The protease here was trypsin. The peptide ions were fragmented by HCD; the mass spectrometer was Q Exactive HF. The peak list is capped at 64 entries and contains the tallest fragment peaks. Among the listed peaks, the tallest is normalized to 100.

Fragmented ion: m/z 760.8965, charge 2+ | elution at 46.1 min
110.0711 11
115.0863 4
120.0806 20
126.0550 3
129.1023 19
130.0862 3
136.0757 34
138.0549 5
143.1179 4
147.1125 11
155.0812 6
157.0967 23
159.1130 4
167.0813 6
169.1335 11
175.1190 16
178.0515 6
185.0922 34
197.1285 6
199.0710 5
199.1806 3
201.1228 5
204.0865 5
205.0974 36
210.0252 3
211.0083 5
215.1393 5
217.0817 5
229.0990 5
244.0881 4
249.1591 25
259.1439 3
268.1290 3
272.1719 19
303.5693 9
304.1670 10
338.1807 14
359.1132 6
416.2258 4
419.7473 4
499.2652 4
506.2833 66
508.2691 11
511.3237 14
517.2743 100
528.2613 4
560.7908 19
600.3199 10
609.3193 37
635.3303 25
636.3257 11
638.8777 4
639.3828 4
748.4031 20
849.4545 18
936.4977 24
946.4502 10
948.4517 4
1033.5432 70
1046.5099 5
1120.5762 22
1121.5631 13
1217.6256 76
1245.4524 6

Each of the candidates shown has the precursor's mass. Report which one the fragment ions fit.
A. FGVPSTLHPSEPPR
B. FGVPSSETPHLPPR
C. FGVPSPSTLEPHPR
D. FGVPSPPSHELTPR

Pick C, FGVPSPSTLEPHPR.

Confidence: secure
What each peak is:
- y_1, 175.1190
- y_2, 272.1719
- y_4, 506.2833
- y_5, 635.3303
- y_6, 748.4031
- y_7, 849.4545
- y_8, 936.4977
- y_9, 1033.5432
- y_9 2+, 517.2743
- y_10, 1120.5762
- y_10 2+, 560.7908
- y_11, 1217.6256
- y_11 2+, 609.3193
- b_2, 205.0974
- b_3, 304.1670
- y_7-H2O 2+, 416.2258
- y_9-H2O 2+, 508.2691
- y_11-H2O 2+, 600.3199
- int(GV-CO), 129.1023
- int(GV), 157.0967
- int(PS-H2O), 167.0813
- int(VP-CO), 169.1335
- int(PS), 185.0922
- int(VP), 197.1285
- int(TL), 215.1393
- imm H, 110.0711
- imm F, 120.0806